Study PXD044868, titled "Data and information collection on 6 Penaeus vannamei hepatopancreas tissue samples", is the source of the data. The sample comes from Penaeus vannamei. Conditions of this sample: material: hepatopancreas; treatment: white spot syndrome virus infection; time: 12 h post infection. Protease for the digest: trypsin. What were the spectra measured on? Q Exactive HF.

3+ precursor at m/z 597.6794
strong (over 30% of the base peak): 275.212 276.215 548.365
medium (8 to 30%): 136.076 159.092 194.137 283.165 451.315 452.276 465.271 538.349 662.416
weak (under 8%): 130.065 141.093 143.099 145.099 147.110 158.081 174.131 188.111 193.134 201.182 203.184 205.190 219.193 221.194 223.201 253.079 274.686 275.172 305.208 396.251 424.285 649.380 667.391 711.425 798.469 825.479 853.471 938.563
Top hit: (itraq8)-FPIYLWESK(itraq8), probability 0.99
Theoretical neutral mass: 1790.0228 Da | Precursor mass error: -3.6 ppm | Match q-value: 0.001 | Measured neutral mass: 1790.016 Da | Order taken from the database: P2-I3
What each peak is: 452.276 b1, 159.092 immonium W, 136.076 immonium Y, 451.315 y1, 538.349 y2, 662.416 b3, 825.479 b4, 667.391 y3, 938.563 b5, 853.471 y4, 649.380 y3-H2O, 424.285 a1